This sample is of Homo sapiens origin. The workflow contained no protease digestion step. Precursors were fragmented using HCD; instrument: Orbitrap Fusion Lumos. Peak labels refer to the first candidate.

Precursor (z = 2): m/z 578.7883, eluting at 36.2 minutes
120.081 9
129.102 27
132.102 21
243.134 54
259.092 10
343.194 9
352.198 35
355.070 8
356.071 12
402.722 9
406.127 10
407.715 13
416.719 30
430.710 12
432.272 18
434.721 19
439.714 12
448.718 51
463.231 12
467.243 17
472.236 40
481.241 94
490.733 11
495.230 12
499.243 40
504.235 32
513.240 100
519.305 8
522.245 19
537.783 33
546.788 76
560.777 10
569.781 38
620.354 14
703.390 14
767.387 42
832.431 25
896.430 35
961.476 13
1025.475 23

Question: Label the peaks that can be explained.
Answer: imm(F) = 120.08 | y1 = 132.10 | y2-18 = 243.13 | int(EE) = 259.09 | int(M(+15.99)EE) = 406.13 | b3 = 432.27 | b7-18^2 = 439.71 | b7^2 = 448.72 | b8-18^2 = 504.24 | b8^2 = 513.24 | b4 = 519.31 | prec-64^2 = 546.79 | prec-18^2 = 569.78 | b5 = 620.35 | b6-64 = 703.39 | b6 = 767.39 | b7-64 = 832.43 | b7 = 896.43 | b8-64 = 961.48 | b8 = 1025.48

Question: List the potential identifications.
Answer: RKFSTM(+15.99)EEL - 0.99

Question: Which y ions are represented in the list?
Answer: y1.

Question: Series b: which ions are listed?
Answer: b3, b4, b5, b6, b7 and b8.

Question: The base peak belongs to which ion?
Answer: m/z 513.240: b8^2, the first 8 residues (RKFSTMEE), charge 2+.

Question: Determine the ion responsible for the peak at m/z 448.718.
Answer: Assignment for m/z 448.718: b7^2, i.e. the first 7 residues (RKFSTME), charge 2+.